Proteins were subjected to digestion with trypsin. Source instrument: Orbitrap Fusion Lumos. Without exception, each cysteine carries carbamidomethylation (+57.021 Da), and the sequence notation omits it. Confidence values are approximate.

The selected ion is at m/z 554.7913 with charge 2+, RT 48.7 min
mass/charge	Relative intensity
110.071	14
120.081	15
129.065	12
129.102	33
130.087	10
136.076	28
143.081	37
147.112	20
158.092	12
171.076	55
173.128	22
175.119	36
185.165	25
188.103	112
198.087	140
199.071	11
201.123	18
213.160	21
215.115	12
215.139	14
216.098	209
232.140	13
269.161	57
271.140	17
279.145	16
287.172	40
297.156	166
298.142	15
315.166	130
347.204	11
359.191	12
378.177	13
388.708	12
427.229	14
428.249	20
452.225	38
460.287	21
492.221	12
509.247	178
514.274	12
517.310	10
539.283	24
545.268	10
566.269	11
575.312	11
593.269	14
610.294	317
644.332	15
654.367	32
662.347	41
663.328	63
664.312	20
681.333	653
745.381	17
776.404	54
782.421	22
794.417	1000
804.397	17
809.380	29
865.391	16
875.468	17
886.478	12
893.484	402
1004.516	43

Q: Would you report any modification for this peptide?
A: No modification to report.

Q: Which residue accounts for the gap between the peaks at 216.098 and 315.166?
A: Spacing 99.068 -> valine (V), residue mass 99.068.

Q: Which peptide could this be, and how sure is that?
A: NTVLATGGYGR
Confidence: 99%

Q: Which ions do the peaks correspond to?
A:
136.08,Imm-Y
158.09,y1-NH3
173.13,internal TV-CO
175.12,y1
185.17,internal VL-CO
188.10,a2
198.09,b2-H2O
199.07,b2-NH3
201.12,internal TV
213.16,internal VL
215.12,y2-NH3
216.10,b2
232.14,y2
287.17,a3
297.16,b3-H2O
298.14,b3-NH3
315.17,b3
378.18,y3-NH3
388.71,y8-H2O++
428.25,b4
452.23,y4
492.22,y5-NH3
509.25,y5
593.27,y6-NH3
610.29,y6
681.33,y7
776.40,y8-H2O
794.42,y8
875.47,y9-H2O
893.48,y9

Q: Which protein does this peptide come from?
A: FAD-dependent oxidoreductase 2 FAD-binding domain-containing protein (g.39757, A0A1B6GX47, Cuerna arida), residues 64 to 74; the same sequence is also encoded elsewhere (other genes: 2).

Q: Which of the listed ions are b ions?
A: b2, b3 and b4.